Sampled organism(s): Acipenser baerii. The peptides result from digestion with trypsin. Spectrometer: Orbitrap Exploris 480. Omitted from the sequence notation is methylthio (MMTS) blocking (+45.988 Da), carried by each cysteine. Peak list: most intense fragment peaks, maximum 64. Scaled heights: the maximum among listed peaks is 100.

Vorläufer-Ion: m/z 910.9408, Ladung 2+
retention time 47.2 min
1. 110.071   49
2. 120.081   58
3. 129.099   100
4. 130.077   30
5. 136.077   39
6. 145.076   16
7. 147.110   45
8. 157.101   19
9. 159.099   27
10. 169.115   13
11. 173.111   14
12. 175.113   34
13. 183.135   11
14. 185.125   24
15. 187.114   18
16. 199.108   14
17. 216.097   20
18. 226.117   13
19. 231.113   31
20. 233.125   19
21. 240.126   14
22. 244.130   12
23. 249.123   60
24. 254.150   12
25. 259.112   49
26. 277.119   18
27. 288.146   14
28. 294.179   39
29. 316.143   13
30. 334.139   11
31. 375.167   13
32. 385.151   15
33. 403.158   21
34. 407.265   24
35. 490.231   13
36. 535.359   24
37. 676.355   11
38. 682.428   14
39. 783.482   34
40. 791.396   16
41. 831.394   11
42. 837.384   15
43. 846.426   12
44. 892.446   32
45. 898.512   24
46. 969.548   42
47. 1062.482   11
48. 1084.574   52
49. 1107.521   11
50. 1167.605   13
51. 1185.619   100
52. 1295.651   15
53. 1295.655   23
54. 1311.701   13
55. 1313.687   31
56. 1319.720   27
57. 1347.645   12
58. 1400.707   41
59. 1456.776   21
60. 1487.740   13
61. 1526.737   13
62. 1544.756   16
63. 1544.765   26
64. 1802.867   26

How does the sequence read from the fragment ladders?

The uncharged mass of the precursor at m/z 910.9408 (2+) is 1819.867 Da.

y-ion ladder, read starting at the C-terminus, from H2O plus a proton (19.018):
y1 147.110: +128.092 = K
y2 294.179: +147.069 = F
y3 407.265: +113.086 = L/I
y4 535.359: +128.094 = K
y5 682.428: +147.069 = F
y6 783.482: +101.054 = T
y7 898.512: +115.030 = D
y8 969.548: +71.036 = A
y9 1084.574: +115.026 = D
y10 1185.619: +101.045 = T
y11 1313.687: +128.068 = Q
y12 1400.707: +87.020 = S
y13 1487.740: +87.033 = S
y14 1544.756: +57.016 = G
Going from the last y ion to the whole peptide (MH+): 276.12 = maybe E + F; order not shown

b ions: N-terminus first, starting mass one proton (1.007):
b2 277.119: +276.112 = maybe E + F; order not shown
b3 334.139: +57.020 = G

Result: {276.112}GSSQTDADTFKLFK, incomplete where a mass is shown. L stands for leucine or isoleucine, which have the same mass.

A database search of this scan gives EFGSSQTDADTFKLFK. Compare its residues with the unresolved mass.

276.112 Da is EF, whose residues add up to 276.111.
Whole peptide: calculated 1819.863 Da, measured 1819.867.

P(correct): 0.99
Annotation: {"y10": 1185.619, "a2": 249.123, "immonium F": 120.081, "y9": 1084.574, "b2-H2O": 259.112, "y1": 147.110, "y8": 969.548, "y12": 1400.707, "y2": 294.179, "y6": 783.482, "y11": 1313.687, "y3": 407.265, "y4": 535.359, "y7": 898.512, "y11-H2O": 1295.655, "b4-H2O": 403.158, "int. SQ": 216.097, "b2": 277.119, "y14": 1544.756, "y5": 682.428, "y10-H2O": 1167.605, "y14-H2O": 1526.737, "y13": 1487.740, "y15^2": 846.426, "b3": 334.139}